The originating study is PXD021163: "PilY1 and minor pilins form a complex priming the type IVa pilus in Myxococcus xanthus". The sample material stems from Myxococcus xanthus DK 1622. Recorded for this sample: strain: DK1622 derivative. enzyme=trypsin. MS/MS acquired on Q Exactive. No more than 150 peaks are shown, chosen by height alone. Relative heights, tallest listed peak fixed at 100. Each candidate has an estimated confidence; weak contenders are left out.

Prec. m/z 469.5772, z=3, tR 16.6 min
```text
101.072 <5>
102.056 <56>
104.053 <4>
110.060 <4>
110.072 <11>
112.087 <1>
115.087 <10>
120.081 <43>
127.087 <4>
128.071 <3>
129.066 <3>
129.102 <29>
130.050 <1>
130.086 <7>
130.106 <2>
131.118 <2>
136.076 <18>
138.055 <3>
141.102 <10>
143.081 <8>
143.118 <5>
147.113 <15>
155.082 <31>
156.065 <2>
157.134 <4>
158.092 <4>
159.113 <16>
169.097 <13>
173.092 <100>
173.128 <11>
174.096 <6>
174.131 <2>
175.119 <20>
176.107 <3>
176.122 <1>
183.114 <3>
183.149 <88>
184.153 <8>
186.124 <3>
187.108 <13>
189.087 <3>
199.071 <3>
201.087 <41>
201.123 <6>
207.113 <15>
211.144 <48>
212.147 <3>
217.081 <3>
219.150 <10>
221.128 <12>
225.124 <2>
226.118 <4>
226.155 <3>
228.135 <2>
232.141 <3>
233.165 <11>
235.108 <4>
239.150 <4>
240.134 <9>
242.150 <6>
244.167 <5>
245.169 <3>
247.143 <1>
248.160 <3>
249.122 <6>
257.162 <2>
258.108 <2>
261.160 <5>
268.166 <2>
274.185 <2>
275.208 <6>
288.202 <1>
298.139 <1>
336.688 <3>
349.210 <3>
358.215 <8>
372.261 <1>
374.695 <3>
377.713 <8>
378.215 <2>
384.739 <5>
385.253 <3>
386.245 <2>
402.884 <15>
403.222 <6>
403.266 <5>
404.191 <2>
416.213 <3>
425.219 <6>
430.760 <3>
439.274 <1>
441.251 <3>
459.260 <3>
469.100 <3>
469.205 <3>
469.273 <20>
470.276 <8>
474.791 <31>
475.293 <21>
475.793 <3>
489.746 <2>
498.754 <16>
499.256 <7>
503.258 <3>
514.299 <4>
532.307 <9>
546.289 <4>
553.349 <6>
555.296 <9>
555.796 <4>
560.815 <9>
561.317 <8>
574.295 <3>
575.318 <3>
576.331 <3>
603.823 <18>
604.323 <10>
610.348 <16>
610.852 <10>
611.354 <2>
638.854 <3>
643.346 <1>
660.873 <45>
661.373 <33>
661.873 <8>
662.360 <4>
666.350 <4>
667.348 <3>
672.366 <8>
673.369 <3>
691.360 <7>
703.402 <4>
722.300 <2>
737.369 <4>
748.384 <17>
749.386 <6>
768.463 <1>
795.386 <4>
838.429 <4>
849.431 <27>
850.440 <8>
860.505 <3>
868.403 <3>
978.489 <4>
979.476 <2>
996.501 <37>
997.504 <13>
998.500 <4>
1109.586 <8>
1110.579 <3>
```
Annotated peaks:
- y(1) +K, 147.113
- y(2) +K, 275.208
- y(3) +Q, 403.266
- y(4) +E, 532.307
- y(6) +SE, 748.384
- y(6)++, 374.695
- y(7) +T, 849.431
- y(7)++, 425.219
- y(8) +F, 996.501
- y(8)++, 498.754
- y(9) +L, 1109.586
- y(9)++, 555.296
- y(10)++ +P, 603.823
- y(10)+++, 402.884
- b(2) +AE, 201.087
- b(3) +P, 298.139
- y(1)-H2O, 129.102
- y(1)-NH3, 130.086
- y(3)-H2O, 385.253
- y(4)-H2O, 514.299
- y(5)-H2O, 643.346
- y(7)-H2O++, 416.213
- y(8)-H2O, 978.489
- y(8)-NH3, 979.476
- y(8)-H2O++, 489.746
- y(9)-H2O++, 546.289
- a(2), 173.092
- int(PLF), 358.215
- int(PLFT), 459.260
- imm. Q, 101.072
- imm. E, 102.056
- imm. F, 120.081
- y(1)-H2O iso1, 130.106
- a(2) iso1, 174.096
- y(10)+++ iso1, 403.222
- y(8)++ iso1, 499.256
- y(9)++ iso1, 555.796
- y(10)++ iso1, 604.323
- y(6) iso1, 749.386
- y(7) iso1, 850.440
- y(8) iso1, 997.504
- y(8) iso2, 998.500
Assignment: AEPLFTSEEQKK 99%
Modifications: none
Molecular formula: C62H99N15O22
Monoisotopic mass: 1405.7089 Da
Error: +0.6 ppm
Explained intensity: 41%
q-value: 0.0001
Protein: NADH dehydrogenase I, E subunit (MXAN_1086, Q1DDC7)
Protein positions: 2-13